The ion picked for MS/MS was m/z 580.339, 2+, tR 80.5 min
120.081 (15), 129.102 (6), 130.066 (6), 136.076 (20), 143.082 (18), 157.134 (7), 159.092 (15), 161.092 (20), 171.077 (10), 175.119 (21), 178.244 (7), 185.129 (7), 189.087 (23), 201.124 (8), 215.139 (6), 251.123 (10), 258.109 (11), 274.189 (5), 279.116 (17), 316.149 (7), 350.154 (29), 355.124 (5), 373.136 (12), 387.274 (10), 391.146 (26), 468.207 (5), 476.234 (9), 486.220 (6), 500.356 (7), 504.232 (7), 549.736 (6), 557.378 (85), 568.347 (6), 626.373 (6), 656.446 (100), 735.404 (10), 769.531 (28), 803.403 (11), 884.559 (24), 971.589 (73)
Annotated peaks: 161.092 (a2), 171.077 (b2-H2O), 175.119 (y1), 189.087 (b2), 258.109 (b3-H2O), 274.189 (y2), 316.149 (int(SDI)), 373.136 (b4-H2O), 387.274 (y3), 391.146 (b4), 476.234 (a5), 486.220 (b5-H2O), 500.356 (y4), 504.232 (b5), 557.378 (y5), 656.446 (y6), 769.531 (y7), 884.559 (y8), 971.589 (y9)
Proposed peptide: STSDIVGLIVR
How sure: 99%
Alternatives: none
Mods: none; Molecular formula: C50H90N14O17; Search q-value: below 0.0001; Protein: Transcriptional regulator, LacI family (Moth_0629, Q2RKT1); Position in protein: 60-70

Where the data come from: Species sampled: Moorella thermoacetica ATCC 39073. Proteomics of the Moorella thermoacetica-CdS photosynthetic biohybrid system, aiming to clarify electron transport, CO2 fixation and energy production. Sample details: strain: ATCC 39073. Proteolysis: trypsin. Precursors were fragmented using HCD; instrument: Orbitrap Fusion Lumos.